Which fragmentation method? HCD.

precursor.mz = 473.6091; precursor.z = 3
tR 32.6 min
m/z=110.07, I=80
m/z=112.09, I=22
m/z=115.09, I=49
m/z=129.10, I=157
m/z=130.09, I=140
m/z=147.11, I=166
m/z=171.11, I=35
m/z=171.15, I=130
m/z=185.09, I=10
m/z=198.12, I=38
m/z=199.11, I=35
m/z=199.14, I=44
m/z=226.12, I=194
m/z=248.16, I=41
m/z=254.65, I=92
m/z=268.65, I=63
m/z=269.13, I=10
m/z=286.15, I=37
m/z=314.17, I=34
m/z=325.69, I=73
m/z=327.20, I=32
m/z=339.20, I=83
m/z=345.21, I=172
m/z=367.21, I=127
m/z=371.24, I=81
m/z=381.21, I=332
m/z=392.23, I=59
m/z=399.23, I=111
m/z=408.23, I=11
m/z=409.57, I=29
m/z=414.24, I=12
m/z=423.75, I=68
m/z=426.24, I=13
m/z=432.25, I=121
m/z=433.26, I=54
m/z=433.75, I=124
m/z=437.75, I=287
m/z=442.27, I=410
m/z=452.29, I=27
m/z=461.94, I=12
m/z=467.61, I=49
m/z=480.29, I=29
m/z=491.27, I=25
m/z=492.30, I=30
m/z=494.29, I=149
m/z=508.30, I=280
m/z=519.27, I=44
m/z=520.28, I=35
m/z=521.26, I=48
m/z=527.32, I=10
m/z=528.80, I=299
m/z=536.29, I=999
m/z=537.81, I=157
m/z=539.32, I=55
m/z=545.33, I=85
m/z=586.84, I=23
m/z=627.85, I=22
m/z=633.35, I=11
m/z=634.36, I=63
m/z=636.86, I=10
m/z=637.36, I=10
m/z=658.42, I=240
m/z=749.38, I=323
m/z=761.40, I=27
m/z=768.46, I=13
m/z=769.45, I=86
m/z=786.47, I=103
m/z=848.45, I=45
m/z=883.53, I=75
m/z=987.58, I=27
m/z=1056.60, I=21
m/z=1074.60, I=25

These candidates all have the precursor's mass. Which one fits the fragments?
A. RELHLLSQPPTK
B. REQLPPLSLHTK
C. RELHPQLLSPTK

Final answer: C, RELHPQLLSPTK. Count of matched b and y ions: 12 for A, 4 for B and 22 for C.

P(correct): 0.99
Fragment ions: {"110.07": "immonium H", "112.09": "immonium R-NH3", "129.10": "y1-H2O", "130.09": "y1-NH3", "147.11": "y1", "171.11": "internal-PT-CO", "185.09": "internal-SP", "198.12": "internal-PQ-CO", "199.11": "internal-PT", "226.12": "internal-PQ", "248.16": "y2", "268.65": "b4(2+)", "269.13": "b2-NH3", "286.15": "b2", "327.20": "y3-H2O", "339.20": "internal-PQL", "345.21": "y3", "371.24": "a3", "381.21": "b6(2+)", "399.23": "b3", "414.24": "y4-H2O", "432.25": "y4", "433.26": "y8-H2O(2+)", "433.75": "y8-NH3(2+)", "437.75": "b7(2+)", "442.27": "y8(2+)", "452.29": "internal-PQLL", "467.61": "precursor-H2O(3+)", "494.29": "b8(2+)", "508.30": "a4", "519.27": "b4-NH3", "527.32": "y5-H2O", "528.80": "b9-H2O(2+)", "536.29": "b4", "537.81": "b9(2+)", "539.32": "internal-PQLLS", "545.33": "y5", "627.85": "b11-H2O(2+)", "633.35": "b5", "636.86": "b11(2+)", "637.36": "b11(2+) isotope", "658.42": "y6", "761.40": "b6", "768.46": "y7-H2O", "769.45": "y7-NH3", "786.47": "y7", "883.53": "y8", "987.58": "b8", "1056.60": "b9-H2O", "1074.60": "b9"}